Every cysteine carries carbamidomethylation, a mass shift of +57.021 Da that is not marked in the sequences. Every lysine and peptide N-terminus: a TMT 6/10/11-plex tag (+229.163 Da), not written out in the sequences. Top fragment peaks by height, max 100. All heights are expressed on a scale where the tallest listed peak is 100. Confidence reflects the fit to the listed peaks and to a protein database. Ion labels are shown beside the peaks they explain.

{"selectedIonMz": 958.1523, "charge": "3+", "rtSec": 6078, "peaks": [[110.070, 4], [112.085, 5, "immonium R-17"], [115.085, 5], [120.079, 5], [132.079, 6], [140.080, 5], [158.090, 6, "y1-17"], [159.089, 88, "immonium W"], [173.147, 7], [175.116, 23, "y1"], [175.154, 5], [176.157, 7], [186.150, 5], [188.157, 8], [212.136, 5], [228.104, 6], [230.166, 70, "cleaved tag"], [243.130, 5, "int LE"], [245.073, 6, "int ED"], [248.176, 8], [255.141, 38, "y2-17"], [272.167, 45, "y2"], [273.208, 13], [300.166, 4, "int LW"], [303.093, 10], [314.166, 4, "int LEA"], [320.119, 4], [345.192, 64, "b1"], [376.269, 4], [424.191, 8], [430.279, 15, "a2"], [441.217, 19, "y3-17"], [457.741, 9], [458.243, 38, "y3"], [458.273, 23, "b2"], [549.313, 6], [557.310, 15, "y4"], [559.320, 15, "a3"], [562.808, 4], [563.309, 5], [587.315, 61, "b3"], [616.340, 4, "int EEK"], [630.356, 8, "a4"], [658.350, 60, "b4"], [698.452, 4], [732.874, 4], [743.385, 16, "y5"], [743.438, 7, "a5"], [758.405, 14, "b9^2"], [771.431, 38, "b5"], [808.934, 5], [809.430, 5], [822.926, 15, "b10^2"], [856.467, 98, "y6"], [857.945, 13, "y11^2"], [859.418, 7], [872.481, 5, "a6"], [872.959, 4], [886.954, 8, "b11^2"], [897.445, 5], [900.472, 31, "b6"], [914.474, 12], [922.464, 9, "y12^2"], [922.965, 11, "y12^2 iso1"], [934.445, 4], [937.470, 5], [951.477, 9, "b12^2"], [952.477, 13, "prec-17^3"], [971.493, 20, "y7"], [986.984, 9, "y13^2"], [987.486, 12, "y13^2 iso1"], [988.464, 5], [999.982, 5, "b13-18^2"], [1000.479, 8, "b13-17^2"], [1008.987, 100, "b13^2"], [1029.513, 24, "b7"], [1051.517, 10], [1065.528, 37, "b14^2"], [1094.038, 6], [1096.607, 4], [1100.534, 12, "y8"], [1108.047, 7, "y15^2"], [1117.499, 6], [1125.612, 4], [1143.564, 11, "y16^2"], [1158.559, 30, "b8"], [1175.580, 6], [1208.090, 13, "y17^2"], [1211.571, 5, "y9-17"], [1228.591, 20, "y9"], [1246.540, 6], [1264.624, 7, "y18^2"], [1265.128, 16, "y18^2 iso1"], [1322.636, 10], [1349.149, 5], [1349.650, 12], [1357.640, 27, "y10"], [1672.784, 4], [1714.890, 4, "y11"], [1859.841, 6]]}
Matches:
  DLEALEEEKEQEDLWVWPR | 99%
Modifications: only the fixed ones | Calculated mass: 2871.4696 Da | Precursor mass error: -12.0 ppm | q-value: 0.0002 | Organism: Mus musculus | Neutral mass: 2871.435 Da

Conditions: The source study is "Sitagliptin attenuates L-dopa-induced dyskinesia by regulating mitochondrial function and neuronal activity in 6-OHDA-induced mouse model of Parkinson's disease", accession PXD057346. The sample was taken from Mus musculus. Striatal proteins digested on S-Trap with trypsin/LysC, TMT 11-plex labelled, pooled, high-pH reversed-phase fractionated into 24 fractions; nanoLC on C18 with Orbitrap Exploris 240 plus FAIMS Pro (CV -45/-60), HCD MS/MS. Sample conditions: run type: fraction series; material: striatum; mixed conditions: vehicle + L-dopa and sitagliptin + L-dopa; fraction: fraction 07. For digestion, trypsin was used. Instrument: Orbitrap Exploris 240; fragmentation: HCD.